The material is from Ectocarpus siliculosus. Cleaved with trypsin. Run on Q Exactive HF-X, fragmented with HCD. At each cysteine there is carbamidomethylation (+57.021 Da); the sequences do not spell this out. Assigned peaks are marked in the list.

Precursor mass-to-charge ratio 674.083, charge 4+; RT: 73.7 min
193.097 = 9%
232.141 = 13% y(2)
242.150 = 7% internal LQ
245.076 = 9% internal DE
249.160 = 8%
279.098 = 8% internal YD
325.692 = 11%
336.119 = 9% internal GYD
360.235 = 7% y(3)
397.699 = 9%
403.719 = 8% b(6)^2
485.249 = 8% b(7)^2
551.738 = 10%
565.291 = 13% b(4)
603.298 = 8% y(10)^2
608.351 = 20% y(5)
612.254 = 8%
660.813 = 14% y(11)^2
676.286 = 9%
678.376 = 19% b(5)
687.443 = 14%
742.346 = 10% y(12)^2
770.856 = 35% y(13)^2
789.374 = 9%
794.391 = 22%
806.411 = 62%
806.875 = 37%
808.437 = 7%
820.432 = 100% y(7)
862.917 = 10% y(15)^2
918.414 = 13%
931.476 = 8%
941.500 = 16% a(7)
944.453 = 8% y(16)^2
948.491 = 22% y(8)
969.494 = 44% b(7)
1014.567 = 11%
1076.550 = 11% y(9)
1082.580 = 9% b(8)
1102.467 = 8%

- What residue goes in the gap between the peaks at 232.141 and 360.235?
  gap=128.094; residue=lysine (K); residue mass=128.095

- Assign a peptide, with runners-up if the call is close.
  FRNFLQYLAGYDEQQPDTFKGR, very strong, 99%

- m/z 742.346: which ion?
  m/z 742.346 is due to y(12)^2, that is, the last 12 residues (YDEQQPDTFKGR), charge 2+.

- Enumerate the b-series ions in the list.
  b4, b5, b6, b7 and b8.

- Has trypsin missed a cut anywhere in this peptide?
  The peptide has 2, after R2 and K20.